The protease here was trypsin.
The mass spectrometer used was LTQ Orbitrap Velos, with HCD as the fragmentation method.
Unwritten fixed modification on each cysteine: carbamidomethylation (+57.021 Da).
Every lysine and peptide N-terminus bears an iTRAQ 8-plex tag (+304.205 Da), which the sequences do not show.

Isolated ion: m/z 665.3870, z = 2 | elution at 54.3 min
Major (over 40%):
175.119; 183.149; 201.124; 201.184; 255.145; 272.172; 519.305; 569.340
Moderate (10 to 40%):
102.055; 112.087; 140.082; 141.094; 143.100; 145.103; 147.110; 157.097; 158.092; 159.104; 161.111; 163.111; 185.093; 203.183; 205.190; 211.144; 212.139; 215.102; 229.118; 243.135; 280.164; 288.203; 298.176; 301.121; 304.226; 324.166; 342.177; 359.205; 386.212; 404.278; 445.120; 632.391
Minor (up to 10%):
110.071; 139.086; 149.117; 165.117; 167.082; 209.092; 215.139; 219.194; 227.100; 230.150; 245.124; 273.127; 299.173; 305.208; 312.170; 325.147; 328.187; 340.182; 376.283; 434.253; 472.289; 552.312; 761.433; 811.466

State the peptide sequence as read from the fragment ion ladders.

The neutral mass is 1328.759 Da for the 2+ precursor at m/z 665.3870.

In the y series, reading runs from the C-terminus and begins at water plus a proton (19.018):
y1 175.119: +156.101 = R
y2 272.172: +97.053 = P
y3 359.205: +87.033 = S
y4 472.289: +113.084 = L/I
y5 569.340: +97.051 = P
y7 811.466: +242.126 = a gap that fits E + L/I (order open)
From the final y ion to the whole peptide (MH+): 518.30 = a gap that fits D + V, after taking off the terminal +304.21 (order open)

b series from the N-terminal end, starting value H+ (1.007):
b1 404.278: +403.271 = V with the terminal +304.21
b2 519.305: +115.027 = D
b3 632.391: +113.086 = L/I
b4 761.433: +129.042 = E

It matches VDLEPISPR, which is 1328.761 Da by calculation. Telling L from I takes more than these masses.

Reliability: very strong
Assignments: 175.12 [y1]; 272.17 [y2]; 359.21 [y3]; 472.29 [y4]; 569.34 [y5]; 811.47 [y7]; 404.28 [b1]; 519.31 [b2]; 632.39 [b3]; 761.43 [b4]; 158.09 [y1-NH3]; 255.15 [y2-NH3]; 342.18 [y3-NH3]; 552.31 [y5-NH3]; 376.28 [a1]; 280.16 [internal-PIS-H2O]; 298.18 [internal-PIS]; 340.18 [internal-LEP]; 102.06 [E immonium]; 112.09 [R-NH3 immonium]; 305.21 [intact tag]